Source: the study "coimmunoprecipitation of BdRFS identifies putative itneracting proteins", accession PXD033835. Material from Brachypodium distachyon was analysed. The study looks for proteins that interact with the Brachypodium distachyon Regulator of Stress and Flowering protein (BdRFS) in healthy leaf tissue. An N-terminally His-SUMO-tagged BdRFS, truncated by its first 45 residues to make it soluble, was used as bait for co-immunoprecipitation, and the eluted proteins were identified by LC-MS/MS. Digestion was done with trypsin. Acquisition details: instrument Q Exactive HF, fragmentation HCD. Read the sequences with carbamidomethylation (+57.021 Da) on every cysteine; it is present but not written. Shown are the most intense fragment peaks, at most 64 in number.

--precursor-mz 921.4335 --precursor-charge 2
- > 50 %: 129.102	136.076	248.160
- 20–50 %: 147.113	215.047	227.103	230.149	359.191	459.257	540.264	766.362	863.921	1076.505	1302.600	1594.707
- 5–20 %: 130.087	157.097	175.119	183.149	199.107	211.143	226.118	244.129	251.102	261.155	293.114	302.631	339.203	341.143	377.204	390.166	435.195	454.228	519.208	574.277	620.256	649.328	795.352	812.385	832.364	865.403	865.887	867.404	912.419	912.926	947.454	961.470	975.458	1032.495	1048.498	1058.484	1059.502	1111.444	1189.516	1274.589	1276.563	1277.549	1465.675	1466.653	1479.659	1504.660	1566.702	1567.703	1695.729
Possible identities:
- DYRLTYYTPEYETK (99%)
PTMs: none | Calculated monoisotopic mass: 1840.8519 Da | Error: +0.3 ppm | Share of listed intensity explained: 71% | Bonds covered: 10 of 13
Interpreted peaks: 129.102 = y(1)-H2O | 130.087 = y(1)-NH3 | 136.076 = immonium Y | 147.113 = y(1) | 199.107 = internal TP | 227.103 = internal PE | 230.149 = y(2)-H2O | 248.160 = y(2) | 251.102 = a(2) | 293.114 = internal EY | 359.191 = y(3)-H2O | 377.204 = y(3) | 390.166 = internal PEY | 435.195 = b(3) | 519.208 = internal PEYE | 540.264 = y(4) | 620.256 = internal PEYET | 649.328 = b(5) | 766.362 = y(6) | 812.385 = b(6) | 863.921 = y(13)(2+) | 867.404 = y(7) | 912.419 = parent-H2O(2+) | 912.926 = parent-NH3(2+) | 975.458 = b(7) | 1058.484 = b(8)-H2O | 1076.505 = b(8) | 1276.563 = y(10)-H2O | 1277.549 = y(10)-NH3 | 1302.600 = b(10) | 1465.675 = b(11) | 1566.702 = a(12) | 1567.703 = a(12)+i | 1594.707 = b(12)